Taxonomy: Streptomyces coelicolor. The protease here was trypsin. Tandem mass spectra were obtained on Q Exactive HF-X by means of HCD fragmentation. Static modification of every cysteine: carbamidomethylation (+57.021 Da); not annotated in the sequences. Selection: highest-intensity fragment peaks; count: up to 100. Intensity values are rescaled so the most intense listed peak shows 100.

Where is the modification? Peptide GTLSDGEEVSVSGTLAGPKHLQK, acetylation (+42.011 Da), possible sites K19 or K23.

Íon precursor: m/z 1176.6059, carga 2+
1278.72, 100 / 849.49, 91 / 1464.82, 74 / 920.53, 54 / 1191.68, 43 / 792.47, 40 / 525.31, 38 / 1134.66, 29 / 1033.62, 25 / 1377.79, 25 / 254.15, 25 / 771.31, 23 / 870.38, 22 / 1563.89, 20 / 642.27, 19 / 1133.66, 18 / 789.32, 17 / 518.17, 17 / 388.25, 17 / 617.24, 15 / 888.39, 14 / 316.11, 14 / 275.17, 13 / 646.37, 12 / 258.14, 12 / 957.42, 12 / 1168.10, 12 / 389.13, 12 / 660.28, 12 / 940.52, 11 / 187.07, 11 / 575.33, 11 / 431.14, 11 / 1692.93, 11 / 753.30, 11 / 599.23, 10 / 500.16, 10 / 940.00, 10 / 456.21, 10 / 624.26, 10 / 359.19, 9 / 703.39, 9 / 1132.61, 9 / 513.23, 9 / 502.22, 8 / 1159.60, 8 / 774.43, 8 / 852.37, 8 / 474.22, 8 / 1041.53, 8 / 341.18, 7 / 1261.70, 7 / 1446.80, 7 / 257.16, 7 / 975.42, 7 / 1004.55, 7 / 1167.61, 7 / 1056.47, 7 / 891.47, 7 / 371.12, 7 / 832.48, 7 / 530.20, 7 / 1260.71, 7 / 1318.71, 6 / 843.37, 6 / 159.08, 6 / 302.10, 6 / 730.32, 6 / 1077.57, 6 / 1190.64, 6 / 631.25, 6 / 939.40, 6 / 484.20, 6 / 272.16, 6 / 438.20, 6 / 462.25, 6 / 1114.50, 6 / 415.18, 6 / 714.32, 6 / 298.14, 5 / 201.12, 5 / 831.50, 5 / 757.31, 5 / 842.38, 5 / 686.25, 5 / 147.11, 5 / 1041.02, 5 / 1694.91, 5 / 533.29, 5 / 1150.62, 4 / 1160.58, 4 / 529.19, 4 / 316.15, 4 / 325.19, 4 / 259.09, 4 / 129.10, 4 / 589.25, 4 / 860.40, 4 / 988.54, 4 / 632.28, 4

Ion(s) y2 at 275.17, y3 at 388.25 and y4 at 525.31: match for K19, no match for K23. The modification is placed on K19, which gives GTLSDGEEVSVSGTLAGPK(+42.01)HLQK.

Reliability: firm
Peak identities: y1-H2O 129.10, y1 147.11, b2 159.08, int. GE 187.07, int. LS 201.12, b3-H2O 254.15, y2-H2O 257.16, y2-NH3 258.14, int. EE 259.09, b3 272.16, y2 275.17, int. LSD-H2O 298.14, int. DGE 302.10, int. GEE 316.11, int. LSD 316.15, int. GPK(+42.01) 325.19, b4-H2O 341.18, b4 359.19, y3 388.25, int. SDGE 389.13, int. GEEV 415.18, int. DGEE 431.14, b5-H2O 456.21, int. GPK(+42.01)H 462.25, b5 474.22, b6-H2O 513.23, y4 525.31, b7-H2O 642.27, int. PK(+42.01)HLQ 646.37, b7 660.28, b8-H2O 771.31, b8 789.32, y6 792.47, y7 849.49, a9 860.40, b9-H2O 870.38, b9 888.39, y8 920.53, y18++ 940.00, b10-H2O 957.42, b10 975.42, y9 1033.62, y20++ 1041.02, y20++ iso1 1041.53, b11-H2O 1056.47, y10 1134.66, parent-H2O++ 1167.61, parent-H2O++ iso1 1168.10, y11 1191.68, y12-H2O 1260.71, y12-NH3 1261.70, y12 1278.72, y13 1377.79, y14-H2O 1446.80, y14 1464.82, y15 1563.89, y16 1692.93